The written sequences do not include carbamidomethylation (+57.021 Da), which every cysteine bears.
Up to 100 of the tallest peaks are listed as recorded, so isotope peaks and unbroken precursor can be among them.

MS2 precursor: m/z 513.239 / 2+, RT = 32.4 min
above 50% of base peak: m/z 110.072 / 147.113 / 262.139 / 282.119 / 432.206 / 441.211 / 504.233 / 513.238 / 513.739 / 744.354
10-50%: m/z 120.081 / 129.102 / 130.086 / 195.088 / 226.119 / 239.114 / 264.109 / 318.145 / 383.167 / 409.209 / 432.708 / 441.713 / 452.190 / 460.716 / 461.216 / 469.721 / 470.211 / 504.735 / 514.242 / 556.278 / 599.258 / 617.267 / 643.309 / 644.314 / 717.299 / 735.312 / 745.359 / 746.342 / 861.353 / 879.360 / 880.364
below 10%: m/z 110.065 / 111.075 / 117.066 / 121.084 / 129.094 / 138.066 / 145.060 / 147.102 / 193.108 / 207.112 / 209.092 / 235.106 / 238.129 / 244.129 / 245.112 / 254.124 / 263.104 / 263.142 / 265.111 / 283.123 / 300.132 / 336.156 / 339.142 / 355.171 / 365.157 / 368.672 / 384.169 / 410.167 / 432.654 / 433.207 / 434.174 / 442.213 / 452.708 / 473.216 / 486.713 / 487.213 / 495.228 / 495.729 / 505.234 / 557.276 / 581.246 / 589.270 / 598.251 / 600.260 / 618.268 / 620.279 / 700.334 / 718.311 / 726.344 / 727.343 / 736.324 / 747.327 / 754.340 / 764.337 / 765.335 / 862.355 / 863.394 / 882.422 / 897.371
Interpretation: SGHTSFFDK
Certainty: 99%
Modified residues: none
Calculated mass: 1024.4614 Da
Source protein: Nuclear distribution protein nudE-like 1 (NDEL1, Q9GZM8)
Protein's organism: Homo sapiens
Stretches of unproven order: none
Peak annotations:
imm(H)	110.072
imm(H) M+1	111.075
a2	117.066
imm(F)	120.081
imm(F) M+1	121.084
y1-H2O	129.102
y1-NH3	130.086
b2	145.060
y1	147.113
internal GH	195.088
internal SF-CO	207.112
internal SF	235.106
internal HT	239.114
y2-H2O	244.129
y2-NH3	245.112
a3	254.124
y2	262.139
internal FD	263.104
y2 M+1	263.142
b3-H2O	264.109
b3-H2O M+1	265.111
b3	282.119
b3 M+1	283.123
b6-H2O++	300.132
internal TSF-H2O	318.145
internal TSF	336.156
a4	355.171
b4-H2O	365.157
b4	383.167
b4 M+1	384.169
y3	409.209
internal FFD	410.167
y7-H2O++	432.206
y7-H2O++ M+1	432.708
y7-H2O++ M+2	433.207
y7++	441.211
y7++ M+1	441.713
y7++ M+2	442.213
b5-H2O	452.190
y8-H2O++	460.716
y8-H2O++ M+1	461.216
y8++	469.721
internal HTSF	473.216
p-H2O++	504.233
p-H2O++ M+1	504.735
p-H2O++ M+2	505.234
p++	513.238
p++ M+1	513.739
p++ M+2	514.242
y4	556.278
y4 M+1	557.276
a6	589.270
b6-H2O	599.258
b6-H2O M+1	600.260
b6	617.267
b6 M+1	618.268
y5	643.309
y5 M+1	644.314
y6-H2O	726.344
y6-H2O M+1	727.343
y6	744.354
y6 M+1	745.359
b7	764.337
b7 M+1	765.335
b8-H2O	861.353
b8-H2O M+1	862.355
b8	879.360
b8 M+1	880.364

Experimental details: Organism of origin: Homo sapiens. The peptides result from digestion with trypsin. Fragmentation was done with HCD.